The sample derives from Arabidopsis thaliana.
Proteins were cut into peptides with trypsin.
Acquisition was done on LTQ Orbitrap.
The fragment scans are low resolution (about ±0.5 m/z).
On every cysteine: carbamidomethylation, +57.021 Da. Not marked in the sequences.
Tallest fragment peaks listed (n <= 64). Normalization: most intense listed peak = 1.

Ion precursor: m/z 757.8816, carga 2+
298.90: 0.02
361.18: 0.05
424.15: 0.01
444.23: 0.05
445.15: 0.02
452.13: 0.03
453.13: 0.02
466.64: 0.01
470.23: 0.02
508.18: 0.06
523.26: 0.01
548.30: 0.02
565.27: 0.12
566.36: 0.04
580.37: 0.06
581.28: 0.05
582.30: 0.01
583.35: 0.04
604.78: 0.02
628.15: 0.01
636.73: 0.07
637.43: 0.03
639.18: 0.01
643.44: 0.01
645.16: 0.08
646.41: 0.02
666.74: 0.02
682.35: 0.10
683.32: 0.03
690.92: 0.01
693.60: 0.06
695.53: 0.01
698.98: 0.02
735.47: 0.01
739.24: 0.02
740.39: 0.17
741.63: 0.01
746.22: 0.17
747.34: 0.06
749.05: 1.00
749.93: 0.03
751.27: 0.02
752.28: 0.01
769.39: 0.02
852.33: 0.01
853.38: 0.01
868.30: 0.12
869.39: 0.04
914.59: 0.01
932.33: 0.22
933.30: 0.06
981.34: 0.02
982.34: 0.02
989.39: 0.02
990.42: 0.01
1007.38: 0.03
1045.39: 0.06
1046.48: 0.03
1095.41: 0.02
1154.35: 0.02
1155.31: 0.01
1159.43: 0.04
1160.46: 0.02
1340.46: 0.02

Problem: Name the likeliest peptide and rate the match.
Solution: ELLNLWTHM(+15.99)WR - 0.99

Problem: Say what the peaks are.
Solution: 361.18 is y2 | 508.18 is y3 | 645.16 is y4 | 746.22 is y5 | 932.33 is y6 | 1045.39 is y7 | 1159.43 is y8 | 580.37 is y8^2 | 636.73 is y9^2 | 583.35 is b5 | 1007.38 is b8 | 452.13 is b4-H2O | 565.27 is b5-H2O | 751.27 is b6-H2O | 989.39 is b8-H2O | 749.05 is precursor-H2O^2 | 747.34 is y5 iso1 | 933.30 is y6 iso1 | 1046.48 is y7 iso1 | 1160.46 is y8 iso1